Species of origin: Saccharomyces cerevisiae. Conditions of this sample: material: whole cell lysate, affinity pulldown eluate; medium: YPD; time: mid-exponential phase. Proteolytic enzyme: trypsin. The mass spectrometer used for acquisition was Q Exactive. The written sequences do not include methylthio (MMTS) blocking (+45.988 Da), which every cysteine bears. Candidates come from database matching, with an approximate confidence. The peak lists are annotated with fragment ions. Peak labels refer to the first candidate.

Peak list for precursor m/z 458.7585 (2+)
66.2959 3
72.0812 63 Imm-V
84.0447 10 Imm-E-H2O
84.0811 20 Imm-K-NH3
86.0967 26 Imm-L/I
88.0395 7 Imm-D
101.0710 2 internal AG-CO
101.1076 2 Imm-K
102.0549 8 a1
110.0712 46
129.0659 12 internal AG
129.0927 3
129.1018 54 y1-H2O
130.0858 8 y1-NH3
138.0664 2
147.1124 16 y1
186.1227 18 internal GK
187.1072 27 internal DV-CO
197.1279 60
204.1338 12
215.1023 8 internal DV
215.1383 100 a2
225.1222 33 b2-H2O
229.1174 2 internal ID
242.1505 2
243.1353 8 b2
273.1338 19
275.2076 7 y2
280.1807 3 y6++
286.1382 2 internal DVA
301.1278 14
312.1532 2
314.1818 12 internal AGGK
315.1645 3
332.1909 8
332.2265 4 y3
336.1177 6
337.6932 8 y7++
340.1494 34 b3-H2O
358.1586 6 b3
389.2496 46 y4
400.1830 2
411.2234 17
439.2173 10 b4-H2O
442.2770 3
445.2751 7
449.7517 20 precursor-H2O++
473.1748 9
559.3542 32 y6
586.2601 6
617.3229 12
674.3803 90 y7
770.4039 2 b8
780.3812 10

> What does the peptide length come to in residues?
9 residues.

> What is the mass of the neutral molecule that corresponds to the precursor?
The neutral mass is 915.502 Da, from (m/z − 1.00728) × 2.

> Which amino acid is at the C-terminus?
Lysine, K.

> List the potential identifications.
EIDVAGGKK (99%)

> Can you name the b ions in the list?
b2, b3 and b8.

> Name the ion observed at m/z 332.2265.
What appears at m/z 332.2265 is y3, namely the last 3 residues (GKK), charge 1+.

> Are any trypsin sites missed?
The missed-cleavage count is 1, with no cut after K8.